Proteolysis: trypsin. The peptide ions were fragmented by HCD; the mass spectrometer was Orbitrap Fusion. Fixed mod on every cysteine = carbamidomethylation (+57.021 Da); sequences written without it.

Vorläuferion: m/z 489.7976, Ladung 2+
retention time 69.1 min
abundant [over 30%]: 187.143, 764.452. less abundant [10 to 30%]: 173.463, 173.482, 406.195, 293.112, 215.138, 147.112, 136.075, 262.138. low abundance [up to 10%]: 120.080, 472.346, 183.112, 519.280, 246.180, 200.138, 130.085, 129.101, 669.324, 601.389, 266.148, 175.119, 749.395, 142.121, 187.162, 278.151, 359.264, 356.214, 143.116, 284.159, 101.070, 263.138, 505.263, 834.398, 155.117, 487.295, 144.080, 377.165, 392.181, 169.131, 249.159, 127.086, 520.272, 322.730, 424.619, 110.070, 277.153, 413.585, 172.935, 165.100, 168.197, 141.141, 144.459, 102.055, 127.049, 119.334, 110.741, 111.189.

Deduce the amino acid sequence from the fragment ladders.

The neutral mass calculated from the precursor m/z 489.7976 and charge 2+ is 977.581 Da.

y ladder (C-terminus first), start = water + proton (19.018):
y1 147.112: +128.094 = K
y2 246.180: +99.068 = V
y3 359.264: +113.084 = L/I
y4 472.346: +113.082 = L/I
y5 601.389: +129.043 = E
y6 764.452: +163.063 = Y
Last y -> MH+ (whole peptide): 214.14 = a gap that may be L/I + T (this step gives no order)

What the steps support is {214.14}YELLVK; they leave the rest open. I and L are not distinguished.

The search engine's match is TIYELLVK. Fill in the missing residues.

214.14 = TI (calculated 214.132)
Peptide mass: 977.580 Da (calculated).

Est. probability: 0.99
Fragment matches:
102.06: immonium E
129.10: y1-H2O
130.09: y1-NH3
136.08: immonium Y
147.11: y1
187.14: a2
215.14: b2
246.18: y2
249.16: int IY-CO
277.15: int IY
293.11: int YE
356.21: int ELL
359.26: y3
406.20: int IYE
472.35: y4
519.28: int IYEL
601.39: y5
764.45: y6